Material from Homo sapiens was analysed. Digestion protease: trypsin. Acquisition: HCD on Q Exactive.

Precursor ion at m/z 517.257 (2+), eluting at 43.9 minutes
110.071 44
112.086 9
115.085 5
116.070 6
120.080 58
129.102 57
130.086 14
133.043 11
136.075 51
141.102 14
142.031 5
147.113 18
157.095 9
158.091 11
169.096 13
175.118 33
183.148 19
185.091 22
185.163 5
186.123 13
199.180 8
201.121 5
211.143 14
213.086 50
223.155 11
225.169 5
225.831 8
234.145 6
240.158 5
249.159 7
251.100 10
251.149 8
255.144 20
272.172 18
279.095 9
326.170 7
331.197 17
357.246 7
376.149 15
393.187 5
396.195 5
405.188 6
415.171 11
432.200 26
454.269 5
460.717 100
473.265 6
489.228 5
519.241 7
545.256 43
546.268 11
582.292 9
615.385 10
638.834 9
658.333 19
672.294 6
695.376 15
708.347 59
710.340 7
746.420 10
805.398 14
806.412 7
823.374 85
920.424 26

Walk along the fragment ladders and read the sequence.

Precursor m/z 517.257 at 2+ works out to 1032.499 Da neutral mass.

Series: y; read from: C-terminus; start: water plus a proton (19.018):
y1 175.118: +156.100 = R
y2 272.172: +97.054 = P
y3 432.200: +160.028 = C(+57.02)
y5 708.347: +276.147 = maybe L/I + Y; order not shown
y6 823.374: +115.027 = D
y7 920.424: +97.050 = P
Step from the final y ion to the whole peptide (MH+): 113.08 = L/I

From the N-terminus, the b series, with one proton (1.007) as its origin:
b2 211.143: +210.136 = maybe L/I + P; order not shown
b3 326.170: +115.027 = D
b4 489.228: +163.058 = Y

Across the two ladders, b 489.228 to the complement of y 432.200: 113.09 = L/I

The peptide in the match is LPDYIC(+57.02)PR, at 1032.506 Da by calculation. Note that the steps do not separate L from I.

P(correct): 99%
Ion assignments:
175.118 → y1
272.172 → y2
432.200 → y3
708.347 → y5
823.374 → y6
920.424 → y7
460.717 → y7 2+
211.143 → b2
326.170 → b3
489.228 → b4
158.091 → y1-NH3
255.144 → y2-NH3
415.171 → y3-NH3
183.148 → a2
185.091 → internal-PD-CO
213.086 → internal-PD
251.100 → internal-DY-CO
279.095 → internal-DY
376.149 → internal-PDY
112.086 → imm R-NH3
133.043 → imm C(cam)
136.075 → imm Y